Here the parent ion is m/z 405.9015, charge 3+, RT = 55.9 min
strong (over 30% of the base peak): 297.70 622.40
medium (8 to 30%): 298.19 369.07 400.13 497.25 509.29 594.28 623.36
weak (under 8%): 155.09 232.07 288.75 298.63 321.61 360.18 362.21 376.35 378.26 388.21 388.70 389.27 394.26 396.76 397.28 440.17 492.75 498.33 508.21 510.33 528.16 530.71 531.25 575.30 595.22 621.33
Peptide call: (+304.21)-FGLPGAHGR
Conf.: 99%
Modifications: a TMTpro tag on the N-terminus; Chemical formula: C49[13C]7H87N15[15N]2O13; Precursor mass error: -1.5 ppm; Explained intensity: 81%; Backbone bonds with an ion: 5 of 8; From protein: Beta-galactosidase (KY5_6360c, A0A291QIJ0); Measured neutral mass: 1214.683 Da
Peak assignments: 297.70 -> y6++ | 369.07 -> y3 | 400.13 -> precursor-H2O+++ | 440.17 -> y4 | 497.25 -> y5 | 498.33 -> y5 M+1 | 509.29 -> b2 | 510.33 -> b2 M+1 | 594.28 -> y6 | 595.22 -> y6 M+1 | 622.40 -> b3 | 623.36 -> b3 M+1

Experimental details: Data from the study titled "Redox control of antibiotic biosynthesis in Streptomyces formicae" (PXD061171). The sample derives from Streptomyces formicae. Recorded for this sample: material: whole-cell biomass; medium: SFM agar; time: 5 days growth. Proteolysis: trypsin. Instrument used: Orbitrap Eclipse. Fragmentation used: CID. Fragments were measured at unit resolution, so match them within 0.5 m/z.